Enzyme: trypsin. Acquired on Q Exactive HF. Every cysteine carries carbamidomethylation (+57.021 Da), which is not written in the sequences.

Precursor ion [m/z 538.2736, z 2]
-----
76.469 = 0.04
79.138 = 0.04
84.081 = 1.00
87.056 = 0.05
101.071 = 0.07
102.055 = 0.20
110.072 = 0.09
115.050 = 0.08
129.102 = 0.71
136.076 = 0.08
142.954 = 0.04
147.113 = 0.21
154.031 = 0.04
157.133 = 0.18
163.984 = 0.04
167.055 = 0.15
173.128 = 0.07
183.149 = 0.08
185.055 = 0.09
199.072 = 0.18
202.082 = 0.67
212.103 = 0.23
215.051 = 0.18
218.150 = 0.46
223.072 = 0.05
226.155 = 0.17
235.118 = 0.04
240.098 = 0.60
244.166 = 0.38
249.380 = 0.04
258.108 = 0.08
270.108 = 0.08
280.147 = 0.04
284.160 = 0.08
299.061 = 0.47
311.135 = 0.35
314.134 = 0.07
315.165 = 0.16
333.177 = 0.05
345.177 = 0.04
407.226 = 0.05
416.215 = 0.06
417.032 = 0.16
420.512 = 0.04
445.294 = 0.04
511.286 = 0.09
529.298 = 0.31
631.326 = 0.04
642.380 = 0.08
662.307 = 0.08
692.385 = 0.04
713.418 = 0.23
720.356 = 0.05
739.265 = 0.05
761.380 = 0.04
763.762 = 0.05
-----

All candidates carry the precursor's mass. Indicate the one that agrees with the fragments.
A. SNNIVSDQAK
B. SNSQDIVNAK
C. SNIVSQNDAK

SNIVSQNDAK (C).

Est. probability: 0.99
Identified fragments:
84.081,immonium K-17
87.056,immonium N
101.071,immonium Q
129.102,y1-18
147.113,y1
185.055,b2-17
202.082,b2
218.150,y2
315.165,b3
333.177,y3
662.307,y6
761.380,y7